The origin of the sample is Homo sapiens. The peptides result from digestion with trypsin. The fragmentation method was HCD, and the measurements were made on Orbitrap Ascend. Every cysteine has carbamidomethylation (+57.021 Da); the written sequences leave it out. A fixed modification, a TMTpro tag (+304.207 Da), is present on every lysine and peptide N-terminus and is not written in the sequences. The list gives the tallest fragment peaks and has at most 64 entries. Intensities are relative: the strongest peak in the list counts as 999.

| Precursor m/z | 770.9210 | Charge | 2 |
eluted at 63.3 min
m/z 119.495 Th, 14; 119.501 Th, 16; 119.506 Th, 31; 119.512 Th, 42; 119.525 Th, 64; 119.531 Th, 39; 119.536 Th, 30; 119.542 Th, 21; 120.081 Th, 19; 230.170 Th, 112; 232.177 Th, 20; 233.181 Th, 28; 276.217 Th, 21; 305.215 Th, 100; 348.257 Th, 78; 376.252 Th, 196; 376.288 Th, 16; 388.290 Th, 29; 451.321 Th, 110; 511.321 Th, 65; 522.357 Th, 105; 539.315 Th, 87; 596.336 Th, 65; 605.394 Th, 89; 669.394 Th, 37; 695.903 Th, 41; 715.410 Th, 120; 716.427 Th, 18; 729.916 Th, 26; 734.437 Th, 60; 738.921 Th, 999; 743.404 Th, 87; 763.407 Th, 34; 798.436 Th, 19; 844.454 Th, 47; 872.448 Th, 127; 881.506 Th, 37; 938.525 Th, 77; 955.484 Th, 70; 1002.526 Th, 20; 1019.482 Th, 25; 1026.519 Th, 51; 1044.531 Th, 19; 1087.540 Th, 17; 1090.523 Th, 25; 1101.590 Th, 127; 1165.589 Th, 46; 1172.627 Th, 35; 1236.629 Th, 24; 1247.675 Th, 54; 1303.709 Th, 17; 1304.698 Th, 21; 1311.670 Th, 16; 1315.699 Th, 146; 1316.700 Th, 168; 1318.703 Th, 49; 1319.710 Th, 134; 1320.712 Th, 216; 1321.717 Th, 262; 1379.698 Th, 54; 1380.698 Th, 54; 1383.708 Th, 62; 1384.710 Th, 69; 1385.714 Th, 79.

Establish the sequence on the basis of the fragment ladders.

The precursor sits at m/z 770.9210 with charge 2+, so the neutral mass is 1539.827 Da.

y ladder as read from the C-terminus, with water plus a proton (19.018) as the base:
y1 451.321: +432.303 = K(+304.21)
y2 522.357: +71.036 = A
y3 669.394: +147.037 = M(+15.99)
y4 798.436: +129.042 = E
y6 1002.526: +204.090 = a gap (could be F + G, in either order)
y7 1165.589: +163.063 = Y
From: last y ion; to: whole peptide (MH+); difference: 375.25 = A with the terminal +304.21

With a proton (1.007) as the starting point, the b ladder from the N-terminus reads:
b1 376.252: +375.245 = A with the terminal +304.21
b2 539.315: +163.063 = Y
b3 596.336: +57.021 = G
b4 743.404: +147.068 = F
b5 872.448: +129.044 = E
b6 1019.482: +147.034 = M(+15.99)
b7 1090.523: +71.041 = A
Spacing between the final b ion and MH+ minus water: 432.30 = K(+304.21)

The peptide matched here is AYGFEM[Oxidation]AK; its mass is calculated as 1539.825 Da.

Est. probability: 99%
Assigned peaks:
120.081	immonium F
305.215	cleaved tag
348.257	a1
376.252	b1
451.321	y1
511.321	a2
522.357	y2
539.315	b2
596.336	b3
605.394	y3-CH4SO
669.394	y3
715.410	a4
734.437	y4-CH4SO
738.921	prec-CH4SO 2+
743.404	b4
798.436	y4
844.454	a5
872.448	b5
881.506	y5-CH4SO
938.525	y6-CH4SO
955.484	b6-CH4SO
1002.526	y6
1019.482	b6
1026.519	b7-CH4SO
1090.523	b7
1101.590	y7-CH4SO
1165.589	y7